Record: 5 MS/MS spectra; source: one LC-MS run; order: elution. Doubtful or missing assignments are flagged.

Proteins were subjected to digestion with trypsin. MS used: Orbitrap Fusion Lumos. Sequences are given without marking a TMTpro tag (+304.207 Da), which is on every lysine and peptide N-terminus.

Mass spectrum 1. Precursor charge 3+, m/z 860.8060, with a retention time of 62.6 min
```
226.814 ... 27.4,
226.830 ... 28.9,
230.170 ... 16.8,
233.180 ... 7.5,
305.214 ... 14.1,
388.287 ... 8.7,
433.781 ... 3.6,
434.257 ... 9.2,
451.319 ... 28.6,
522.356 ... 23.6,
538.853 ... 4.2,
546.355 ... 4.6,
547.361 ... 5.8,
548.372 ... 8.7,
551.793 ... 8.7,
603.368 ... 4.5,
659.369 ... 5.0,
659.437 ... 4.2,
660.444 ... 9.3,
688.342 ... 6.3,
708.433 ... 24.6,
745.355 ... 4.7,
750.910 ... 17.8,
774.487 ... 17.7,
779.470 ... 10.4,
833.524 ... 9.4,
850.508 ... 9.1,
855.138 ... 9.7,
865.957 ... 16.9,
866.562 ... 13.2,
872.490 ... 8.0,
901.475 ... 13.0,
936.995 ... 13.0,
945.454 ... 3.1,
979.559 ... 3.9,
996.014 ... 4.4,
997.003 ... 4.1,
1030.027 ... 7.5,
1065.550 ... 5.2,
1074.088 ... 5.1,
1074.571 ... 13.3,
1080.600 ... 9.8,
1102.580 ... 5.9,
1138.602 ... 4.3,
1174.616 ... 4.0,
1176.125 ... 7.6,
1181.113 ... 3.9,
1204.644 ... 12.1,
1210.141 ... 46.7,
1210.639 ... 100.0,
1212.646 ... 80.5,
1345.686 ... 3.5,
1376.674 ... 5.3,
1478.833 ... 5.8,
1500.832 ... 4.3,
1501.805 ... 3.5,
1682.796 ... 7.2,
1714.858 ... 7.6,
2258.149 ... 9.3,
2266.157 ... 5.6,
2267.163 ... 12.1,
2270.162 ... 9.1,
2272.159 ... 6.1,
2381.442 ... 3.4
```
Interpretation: EKPLETGDTEAAWAK and a sodium ion in place of a proton (+21.982 Da), position not fixed by the fragments (confidence 90%)
Annotation:
```
226.814 ... 27.4 "none",
226.830 ... 28.9 "none",
230.170 ... 16.8 "none",
233.180 ... 7.5 "none",
305.214 ... 14.1 "cleaved tag",
388.287 ... 8.7 "none",
433.781 ... 3.6 "b2++",
434.257 ... 9.2 "b1",
451.319 ... 28.6 "y1",
522.356 ... 23.6 "y2",
538.853 ... 4.2 "b4++",
546.355 ... 4.6 "none",
547.361 ... 5.8 "none",
548.372 ... 8.7 "none",
551.793 ... 8.7 "none",
603.368 ... 4.5 "b5++",
659.369 ... 5.0 "none",
659.437 ... 4.2 "none",
660.444 ... 9.3 "none",
688.342 ... 6.3 "y10++",
708.433 ... 24.6 "y3",
745.355 ... 4.7 "none",
750.910 ... 17.8 "b8++",
774.487 ... 17.7 "none",
779.470 ... 10.4 "y4",
833.524 ... 9.4 "none",
850.508 ... 9.1 "y5",
855.138 ... 9.7 "parent-NH3+++",
865.957 ... 16.9 "b10++",
866.562 ... 13.2 "b2",
872.490 ... 8.0 "none",
901.475 ... 13.0 "b11++",
936.995 ... 13.0 "b12++",
945.454 ... 3.1 "none",
979.559 ... 3.9 "y6",
996.014 ... 4.4 "none",
997.003 ... 4.1 "none",
1030.027 ... 7.5 "b13++",
1065.550 ... 5.2 "b14++",
1074.088 ... 5.1 "y14++",
1074.571 ... 13.3 "none",
1080.600 ... 9.8 "y7",
1102.580 ... 5.9 "none",
1138.602 ... 4.3 "none",
1174.616 ... 4.0 "none",
1176.125 ... 7.6 "none",
1181.113 ... 3.9 "none",
1204.644 ... 12.1 "none",
1210.141 ... 46.7 "none",
1210.639 ... 100.0 "none",
1212.646 ... 80.5 "none",
1345.686 ... 3.5 "none",
1376.674 ... 5.3 "none",
1478.833 ... 5.8 "none",
1500.832 ... 4.3 "b8",
1501.805 ... 3.5 "none",
1682.796 ... 7.2 "none",
1714.858 ... 7.6 "y13",
2258.149 ... 9.3 "none",
2266.157 ... 5.6 "none",
2267.163 ... 12.1 "none",
2270.162 ... 9.1 "none",
2272.159 ... 6.1 "none",
2381.442 ... 3.4 "none"
```

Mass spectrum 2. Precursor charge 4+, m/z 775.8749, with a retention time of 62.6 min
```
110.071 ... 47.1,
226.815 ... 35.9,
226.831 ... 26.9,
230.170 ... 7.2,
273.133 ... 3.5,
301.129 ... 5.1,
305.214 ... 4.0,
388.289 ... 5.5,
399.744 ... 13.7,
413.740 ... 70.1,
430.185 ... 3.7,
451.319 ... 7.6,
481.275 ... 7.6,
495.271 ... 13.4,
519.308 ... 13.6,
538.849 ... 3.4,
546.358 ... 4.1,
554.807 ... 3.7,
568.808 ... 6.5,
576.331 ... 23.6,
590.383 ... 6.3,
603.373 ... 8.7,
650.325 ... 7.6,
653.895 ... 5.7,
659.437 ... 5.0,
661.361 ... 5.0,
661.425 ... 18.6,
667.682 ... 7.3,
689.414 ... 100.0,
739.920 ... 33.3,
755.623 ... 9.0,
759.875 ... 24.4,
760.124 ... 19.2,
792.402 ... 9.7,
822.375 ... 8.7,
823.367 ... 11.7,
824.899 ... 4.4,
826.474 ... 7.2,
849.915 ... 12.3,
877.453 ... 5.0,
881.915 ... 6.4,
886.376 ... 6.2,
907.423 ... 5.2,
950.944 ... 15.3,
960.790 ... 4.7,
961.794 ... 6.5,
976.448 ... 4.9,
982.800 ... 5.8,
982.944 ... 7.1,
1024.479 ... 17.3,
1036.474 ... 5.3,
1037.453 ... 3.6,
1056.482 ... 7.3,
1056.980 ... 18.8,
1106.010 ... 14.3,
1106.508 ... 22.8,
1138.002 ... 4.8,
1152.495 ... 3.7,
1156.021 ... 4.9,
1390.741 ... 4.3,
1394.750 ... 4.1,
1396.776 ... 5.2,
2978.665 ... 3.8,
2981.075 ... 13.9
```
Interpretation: VDGLHYFSDN[+0.9840]KDVDGDQTYM[+15.9949]R (confidence 65%)
Annotation:
```
110.071 ... 47.1 "H immonium",
226.815 ... 35.9 "none",
226.831 ... 26.9 "none",
230.170 ... 7.2 "none",
273.133 ... 3.5 "none",
301.129 ... 5.1 "none",
305.214 ... 4.0 "cleaved tag",
388.289 ... 5.5 "none",
399.744 ... 13.7 "none",
413.740 ... 70.1 "b5++",
430.185 ... 3.7 "none",
451.319 ... 7.6 "none",
481.275 ... 7.6 "none",
495.271 ... 13.4 "b6++",
519.308 ... 13.6 "b2",
538.849 ... 3.4 "none",
546.358 ... 4.1 "none",
554.807 ... 3.7 "none",
568.808 ... 6.5 "b7++",
576.331 ... 23.6 "b3",
590.383 ... 6.3 "none",
603.373 ... 8.7 "none",
650.325 ... 7.6 "y5-CH4SO",
653.895 ... 5.7 "none",
659.437 ... 5.0 "none",
661.361 ... 5.0 "none",
661.425 ... 18.6 "a4",
667.682 ... 7.3 "b12+++",
689.414 ... 100.0 "b4",
739.920 ... 33.3 "none",
755.623 ... 9.0 "none",
759.875 ... 24.4 "parent-CH4SO++++",
760.124 ... 19.2 "parent-CH4SO++++ M+1",
792.402 ... 9.7 "none",
822.375 ... 8.7 "y7-CH4SO",
823.367 ... 11.7 "none",
824.899 ... 4.4 "none",
826.474 ... 7.2 "b5",
849.915 ... 12.3 "y12-CH4SO++",
877.453 ... 5.0 "none",
881.915 ... 6.4 "y12++",
886.376 ... 6.2 "y7",
907.423 ... 5.2 "none",
950.944 ... 15.3 "y14-CH4SO++",
960.790 ... 4.7 "none",
961.794 ... 6.5 "none",
976.448 ... 4.9 "none",
982.800 ... 5.8 "none",
982.944 ... 7.1 "y14++",
1024.479 ... 17.3 "y15-CH4SO++",
1036.474 ... 5.3 "y9-CH4SO",
1037.453 ... 3.6 "none",
1056.482 ... 7.3 "y15++",
1056.980 ... 18.8 "none",
1106.010 ... 14.3 "y16-CH4SO++",
1106.508 ... 22.8 "y16-CH4SO++ M+1",
1138.002 ... 4.8 "y16++",
1152.495 ... 3.7 "none",
1156.021 ... 4.9 "none",
1390.741 ... 4.3 "none",
1394.750 ... 4.1 "none",
1396.776 ... 5.2 "none",
2978.665 ... 3.8 "none",
2981.075 ... 13.9 "none"
```

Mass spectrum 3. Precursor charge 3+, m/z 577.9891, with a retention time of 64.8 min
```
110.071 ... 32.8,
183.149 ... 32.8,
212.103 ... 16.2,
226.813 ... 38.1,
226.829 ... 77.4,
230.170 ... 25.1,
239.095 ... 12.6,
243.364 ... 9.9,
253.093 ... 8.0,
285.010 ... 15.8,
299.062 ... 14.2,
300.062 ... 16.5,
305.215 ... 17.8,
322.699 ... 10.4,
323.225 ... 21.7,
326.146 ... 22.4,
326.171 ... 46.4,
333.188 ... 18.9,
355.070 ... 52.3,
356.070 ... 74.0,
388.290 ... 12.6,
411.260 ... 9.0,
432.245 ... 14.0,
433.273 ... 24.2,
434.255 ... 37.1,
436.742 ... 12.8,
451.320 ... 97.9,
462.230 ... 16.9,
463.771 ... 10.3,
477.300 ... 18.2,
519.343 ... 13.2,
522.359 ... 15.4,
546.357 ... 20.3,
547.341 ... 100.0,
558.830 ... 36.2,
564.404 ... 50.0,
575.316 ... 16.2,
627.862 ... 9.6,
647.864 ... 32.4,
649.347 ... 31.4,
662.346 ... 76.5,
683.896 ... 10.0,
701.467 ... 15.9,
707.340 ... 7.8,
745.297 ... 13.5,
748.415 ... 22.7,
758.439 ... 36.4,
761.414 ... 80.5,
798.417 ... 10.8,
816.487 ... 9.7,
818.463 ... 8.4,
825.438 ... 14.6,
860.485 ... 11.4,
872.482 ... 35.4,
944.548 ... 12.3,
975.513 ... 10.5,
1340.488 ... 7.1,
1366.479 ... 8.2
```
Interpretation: Q[+0.9840]IPNNVVSLESAR (confidence 75%) or QIPN[+0.9840]NVVSLESAR (confidence 15%)
Annotation (best match):
```
110.071 ... 32.8 "none",
183.149 ... 32.8 "none",
212.103 ... 16.2 "none",
226.813 ... 38.1 "none",
226.829 ... 77.4 "none",
230.170 ... 25.1 "none",
239.095 ... 12.6 "none",
243.364 ... 9.9 "none",
253.093 ... 8.0 "none",
285.010 ... 15.8 "none",
299.062 ... 14.2 "none",
300.062 ... 16.5 "none",
305.215 ... 17.8 "cleaved tag",
322.699 ... 10.4 "none",
323.225 ... 21.7 "none",
326.146 ... 22.4 "internal PNN",
326.171 ... 46.4 "none",
333.188 ... 18.9 "y3",
355.070 ... 52.3 "none",
356.070 ... 74.0 "none",
388.290 ... 12.6 "none",
411.260 ... 9.0 "none",
432.245 ... 14.0 "none",
433.273 ... 24.2 "none",
434.255 ... 37.1 "b1",
436.742 ... 12.8 "none",
451.320 ... 97.9 "none",
462.230 ... 16.9 "y4",
463.771 ... 10.3 "none",
477.300 ... 18.2 "none",
519.343 ... 13.2 "a2",
522.359 ... 15.4 "none",
546.357 ... 20.3 "none",
547.341 ... 100.0 "b2",
558.830 ... 36.2 "none",
564.404 ... 50.0 "none",
575.316 ... 16.2 "y5",
627.862 ... 9.6 "none",
647.864 ... 32.4 "none",
649.347 ... 31.4 "none",
662.346 ... 76.5 "y6",
683.896 ... 10.0 "none",
701.467 ... 15.9 "none",
707.340 ... 7.8 "none",
745.297 ... 13.5 "none",
748.415 ... 22.7 "none",
758.439 ... 36.4 "b4",
761.414 ... 80.5 "y7",
798.417 ... 10.8 "none",
816.487 ... 9.7 "none",
818.463 ... 8.4 "none",
825.438 ... 14.6 "none",
860.485 ... 11.4 "y8",
872.482 ... 35.4 "b5",
944.548 ... 12.3 "none",
975.513 ... 10.5 "none",
1340.488 ... 7.1 "none",
1366.479 ... 8.2 "none"
```

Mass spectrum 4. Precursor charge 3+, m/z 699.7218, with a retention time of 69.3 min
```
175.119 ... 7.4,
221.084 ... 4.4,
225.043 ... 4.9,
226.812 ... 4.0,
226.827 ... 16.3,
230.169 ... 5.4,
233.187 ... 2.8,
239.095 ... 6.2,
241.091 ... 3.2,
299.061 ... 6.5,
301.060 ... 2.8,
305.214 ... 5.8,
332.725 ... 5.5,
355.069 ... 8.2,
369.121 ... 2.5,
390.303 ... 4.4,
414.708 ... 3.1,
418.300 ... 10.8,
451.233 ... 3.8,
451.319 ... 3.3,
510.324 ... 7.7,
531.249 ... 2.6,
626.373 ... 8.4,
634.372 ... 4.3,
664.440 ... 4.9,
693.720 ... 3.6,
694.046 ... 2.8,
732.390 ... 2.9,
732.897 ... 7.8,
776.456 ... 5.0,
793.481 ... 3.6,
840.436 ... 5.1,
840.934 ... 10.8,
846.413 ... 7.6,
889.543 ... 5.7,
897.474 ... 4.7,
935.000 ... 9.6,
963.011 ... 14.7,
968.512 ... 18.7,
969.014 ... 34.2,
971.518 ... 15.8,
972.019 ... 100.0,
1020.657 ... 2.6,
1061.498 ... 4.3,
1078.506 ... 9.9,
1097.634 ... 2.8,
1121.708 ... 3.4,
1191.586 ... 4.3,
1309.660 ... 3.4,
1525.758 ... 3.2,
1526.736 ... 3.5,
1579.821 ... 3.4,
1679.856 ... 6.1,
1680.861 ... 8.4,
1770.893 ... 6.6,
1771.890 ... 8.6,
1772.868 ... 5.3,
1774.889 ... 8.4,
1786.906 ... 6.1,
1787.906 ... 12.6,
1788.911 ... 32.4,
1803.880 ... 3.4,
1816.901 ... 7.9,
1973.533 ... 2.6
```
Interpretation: LTDD[-18.0106]DMTIIEGKR (confidence 45%) or LTDDD[-18.0106]MTIIEGKR (confidence 45%)
Annotation (best match):
```
175.119 ... 7.4 "y1",
221.084 ... 4.4 "none",
225.043 ... 4.9 "none",
226.812 ... 4.0 "none",
226.827 ... 16.3 "none",
230.169 ... 5.4 "none",
233.187 ... 2.8 "none",
239.095 ... 6.2 "none",
241.091 ... 3.2 "none",
299.061 ... 6.5 "none",
301.060 ... 2.8 "none",
305.214 ... 5.8 "cleaved tag",
332.725 ... 5.5 "y3++",
355.069 ... 8.2 "none",
369.121 ... 2.5 "none",
390.303 ... 4.4 "a1",
414.708 ... 3.1 "none",
418.300 ... 10.8 "b1",
451.233 ... 3.8 "none",
451.319 ... 3.3 "none",
510.324 ... 7.7 "y6++",
531.249 ... 2.6 "none",
626.373 ... 8.4 "y8++",
634.372 ... 4.3 "b3",
664.440 ... 4.9 "y3",
693.720 ... 3.6 "parent-H2O+++",
694.046 ... 2.8 "parent-NH3+++",
732.390 ... 2.9 "y10++",
732.897 ... 7.8 "none",
776.456 ... 5.0 "y4-NH3",
793.481 ... 3.6 "y4",
840.436 ... 5.1 "y12++",
840.934 ... 10.8 "none",
846.413 ... 7.6 "b5",
889.543 ... 5.7 "y5-NH3",
897.474 ... 4.7 "none",
935.000 ... 9.6 "none",
963.011 ... 14.7 "none",
968.512 ... 18.7 "none",
969.014 ... 34.2 "none",
971.518 ... 15.8 "none",
972.019 ... 100.0 "none",
1020.657 ... 2.6 "none",
1061.498 ... 4.3 "none",
1078.506 ... 9.9 "b7",
1097.634 ... 2.8 "none",
1121.708 ... 3.4 "none",
1191.586 ... 4.3 "b8",
1309.660 ... 3.4 "none",
1525.758 ... 3.2 "none",
1526.736 ... 3.5 "none",
1579.821 ... 3.4 "none",
1679.856 ... 6.1 "y12",
1680.861 ... 8.4 "y12 M+1",
1770.893 ... 6.6 "none",
1771.890 ... 8.6 "none",
1772.868 ... 5.3 "none",
1774.889 ... 8.4 "none",
1786.906 ... 6.1 "none",
1787.906 ... 12.6 "none",
1788.911 ... 32.4 "none",
1803.880 ... 3.4 "none",
1816.901 ... 7.9 "none",
1973.533 ... 2.6 "none"
```

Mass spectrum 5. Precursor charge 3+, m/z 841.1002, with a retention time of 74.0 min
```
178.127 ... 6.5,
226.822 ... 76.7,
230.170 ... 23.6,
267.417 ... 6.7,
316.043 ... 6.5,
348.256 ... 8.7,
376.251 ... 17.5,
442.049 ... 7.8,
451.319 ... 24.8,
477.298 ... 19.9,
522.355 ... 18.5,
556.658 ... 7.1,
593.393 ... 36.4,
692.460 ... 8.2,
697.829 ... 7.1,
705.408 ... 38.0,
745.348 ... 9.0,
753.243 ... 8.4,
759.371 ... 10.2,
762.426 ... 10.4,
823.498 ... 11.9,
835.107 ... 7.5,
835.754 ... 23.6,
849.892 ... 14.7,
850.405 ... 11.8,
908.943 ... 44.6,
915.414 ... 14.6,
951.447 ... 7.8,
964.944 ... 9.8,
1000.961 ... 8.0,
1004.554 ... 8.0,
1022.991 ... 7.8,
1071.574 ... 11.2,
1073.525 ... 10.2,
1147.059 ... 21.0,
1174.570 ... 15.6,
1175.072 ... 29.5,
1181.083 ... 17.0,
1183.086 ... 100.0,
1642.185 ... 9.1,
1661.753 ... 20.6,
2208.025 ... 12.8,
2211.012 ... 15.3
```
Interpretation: ATIDGLENMNSPEMVAAK and a sodium ion in place of a proton (+21.982 Da), position not fixed by the fragments (confidence 90%)
Annotation:
```
178.127 ... 6.5 "none",
226.822 ... 76.7 "none",
230.170 ... 23.6 "none",
267.417 ... 6.7 "none",
316.043 ... 6.5 "none",
348.256 ... 8.7 "a1",
376.251 ... 17.5 "b1",
442.049 ... 7.8 "none",
451.319 ... 24.8 "y1",
477.298 ... 19.9 "b2",
522.355 ... 18.5 "y2",
556.658 ... 7.1 "none",
593.393 ... 36.4 "y3",
692.460 ... 8.2 "y4",
697.829 ... 7.1 "none",
705.408 ... 38.0 "b4",
745.348 ... 9.0 "none",
753.243 ... 8.4 "none",
759.371 ... 10.2 "y11++",
762.426 ... 10.4 "b5",
823.498 ... 11.9 "y5",
835.107 ... 7.5 "none",
835.754 ... 23.6 "none",
849.892 ... 14.7 "none",
850.405 ... 11.8 "none",
908.943 ... 44.6 "y14++",
915.414 ... 14.6 "none",
951.447 ... 7.8 "none",
964.944 ... 9.8 "none",
1000.961 ... 8.0 "none",
1004.554 ... 8.0 "b7",
1022.991 ... 7.8 "y16++",
1071.574 ... 11.2 "y7",
1073.525 ... 10.2 "y17++",
1147.059 ... 21.0 "none",
1174.570 ... 15.6 "none",
1175.072 ... 29.5 "none",
1181.083 ... 17.0 "none",
1183.086 ... 100.0 "none",
1642.185 ... 9.1 "none",
1661.753 ... 20.6 "none",
2208.025 ... 12.8 "none",
2211.012 ... 15.3 "none"
```